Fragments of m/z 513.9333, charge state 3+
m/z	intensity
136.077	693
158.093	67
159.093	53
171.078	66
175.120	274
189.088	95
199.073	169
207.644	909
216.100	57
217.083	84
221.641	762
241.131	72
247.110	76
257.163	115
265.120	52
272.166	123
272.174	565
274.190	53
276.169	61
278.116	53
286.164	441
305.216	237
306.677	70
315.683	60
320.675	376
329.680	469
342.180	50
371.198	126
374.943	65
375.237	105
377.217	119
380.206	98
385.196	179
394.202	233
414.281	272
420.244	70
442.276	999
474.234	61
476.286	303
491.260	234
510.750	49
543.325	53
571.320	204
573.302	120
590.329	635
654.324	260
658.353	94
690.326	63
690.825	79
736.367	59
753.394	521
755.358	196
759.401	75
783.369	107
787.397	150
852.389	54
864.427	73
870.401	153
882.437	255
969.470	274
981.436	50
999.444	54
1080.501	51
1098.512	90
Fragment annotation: 274.190 = y2 +RV, 375.237 = y3 +T, 476.286 = y4 +T, 590.329 = y5 +N, 753.394 = y6 +Y, 882.437 = y7 +E, 969.470 = y8 +S, 1098.512 = y9 +E, 442.276 = b1 +[TMTpro]-H, 221.641 = b1 2+, 571.320 = b2 +E, 286.164 = b2 2+, 658.353 = b3 +S, 329.680 = b3 2+, 787.397 = b4 +E, 394.202 = b4 2+, 257.163 = y2-NH3, 573.302 = y5-NH3, 736.367 = y6-NH3, 864.427 = y7-H2O, 1080.501 = y9-H2O, 320.675 = b3-H2O 2+, 385.196 = b4-H2O 2+, 414.281 = a1, 543.325 = a2, 759.401 = a4, 189.088 = internal ES-CO, 199.073 = internal ES-H2O, 216.100 = internal NT, 217.083 = internal ES, 278.116 = internal YN, 136.077 = Imm-Y, 305.216 = tag ion
Possible sequences:
  [TMTpro]-HESEYNTTRV	0.99
Precursor mass error: +8.5 ppm
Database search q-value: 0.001
Protein match: Neuropilin and tolloid-like protein 1 (Neto1, Q8R4I7)
Location: 524-533
Organism: Mus musculus
Residues whose order the peaks leave open: R9-V10

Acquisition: The sample was prepared from Mus musculus. Hippocampal tissue fractions run on short gels, in-gel trypsin digestion, TMT18-plex labelling, pooled, basic pH RP fractionation, nano C18 90 min gradient LC-MS/MS on Orbitrap Exploris 480, data-dependent HCD. Recorded for this sample: run type: fraction series; material: hippocampus; fraction: 14. The peptides result from digestion with trypsin. MS/MS on Orbitrap Exploris 480, fragmentation by HCD.